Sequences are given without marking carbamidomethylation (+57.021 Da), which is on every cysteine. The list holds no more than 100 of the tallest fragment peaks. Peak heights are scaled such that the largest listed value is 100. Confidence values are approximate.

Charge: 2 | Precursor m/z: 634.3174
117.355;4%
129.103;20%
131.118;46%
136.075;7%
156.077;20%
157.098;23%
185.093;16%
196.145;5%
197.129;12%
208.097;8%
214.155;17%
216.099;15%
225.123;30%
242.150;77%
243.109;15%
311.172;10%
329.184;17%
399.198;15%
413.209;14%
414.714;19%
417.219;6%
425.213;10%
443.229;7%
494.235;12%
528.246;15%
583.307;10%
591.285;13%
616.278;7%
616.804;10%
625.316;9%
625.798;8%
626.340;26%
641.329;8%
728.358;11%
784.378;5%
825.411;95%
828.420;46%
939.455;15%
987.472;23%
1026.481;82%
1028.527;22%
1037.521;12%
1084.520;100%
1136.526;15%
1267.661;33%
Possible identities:
- LQSNPSLEGVSH | 99%
Mods: none | Molecular formula: C53H86N16O20 | Error: -0.1 ppm | Explained intensity: 58% | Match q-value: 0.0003 | Species: Homo sapiens | Measured neutral mass: 1266.620 Da | Cleavage: one end was not made by the enzyme | Order not shown by the fragments: L1-Q2, G9-V10
Annotated peaks: y8 at 825.411; y10 at 1026.481; b2 at 242.150; b2-17 at 225.123; GV internal at 157.098; GV-28 internal at 129.103; y1 at 156.077; b3 at 329.184; a2 at 214.155; PS internal at 185.093; y5 at 528.246; y9 at 939.455; y11-18 at 1136.526; y4 at 399.198; y2 at 243.109; QS internal at 216.099; y8^2 at 413.209; y7 at 728.358; PSLEGV internal at 583.307; b3-18 at 311.172; b4-18 at 425.213; prec-18^2 at 625.316; y6 at 641.329; prec-17^2 at 625.798; b4 at 443.229

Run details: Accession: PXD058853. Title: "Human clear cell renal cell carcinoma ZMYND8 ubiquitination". Biological source: Homo sapiens. The peptides result from digestion with trypsin. The measurements were made on LTQ Orbitrap Elite. These are deconvoluted peaks, so an ion of higher charge, the precursor included, can appear at its 1+ m/z.